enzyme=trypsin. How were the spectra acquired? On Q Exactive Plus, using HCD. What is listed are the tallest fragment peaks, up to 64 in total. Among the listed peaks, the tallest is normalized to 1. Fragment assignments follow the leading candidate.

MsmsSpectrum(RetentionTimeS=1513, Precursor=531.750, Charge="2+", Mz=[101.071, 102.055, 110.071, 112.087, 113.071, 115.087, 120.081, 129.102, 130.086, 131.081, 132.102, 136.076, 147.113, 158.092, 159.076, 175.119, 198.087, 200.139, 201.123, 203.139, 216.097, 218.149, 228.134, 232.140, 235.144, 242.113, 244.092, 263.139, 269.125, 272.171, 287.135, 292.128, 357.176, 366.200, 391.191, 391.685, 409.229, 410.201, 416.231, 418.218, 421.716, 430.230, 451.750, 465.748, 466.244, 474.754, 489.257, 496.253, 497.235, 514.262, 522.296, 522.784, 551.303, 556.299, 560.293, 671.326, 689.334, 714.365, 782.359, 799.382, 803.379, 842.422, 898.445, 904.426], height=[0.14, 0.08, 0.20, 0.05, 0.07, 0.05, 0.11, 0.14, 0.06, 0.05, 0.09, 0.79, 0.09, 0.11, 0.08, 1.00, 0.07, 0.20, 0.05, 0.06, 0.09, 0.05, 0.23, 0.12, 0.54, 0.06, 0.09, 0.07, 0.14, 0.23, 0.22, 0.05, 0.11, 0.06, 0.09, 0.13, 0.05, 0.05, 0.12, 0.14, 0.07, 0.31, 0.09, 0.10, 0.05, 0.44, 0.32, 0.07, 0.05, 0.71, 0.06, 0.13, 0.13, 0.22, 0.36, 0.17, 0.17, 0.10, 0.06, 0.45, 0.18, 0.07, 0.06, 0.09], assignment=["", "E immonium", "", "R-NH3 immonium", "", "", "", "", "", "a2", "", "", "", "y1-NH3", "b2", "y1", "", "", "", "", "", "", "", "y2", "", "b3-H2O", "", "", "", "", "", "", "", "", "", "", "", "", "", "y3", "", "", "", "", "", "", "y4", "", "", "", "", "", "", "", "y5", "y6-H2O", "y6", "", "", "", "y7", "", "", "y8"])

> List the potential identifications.
  ASTNEAAWGR [0.99]

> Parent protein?
Proton myo-inositol cotransporter (SLC2A13, Q96QE2), residues 473 to 482.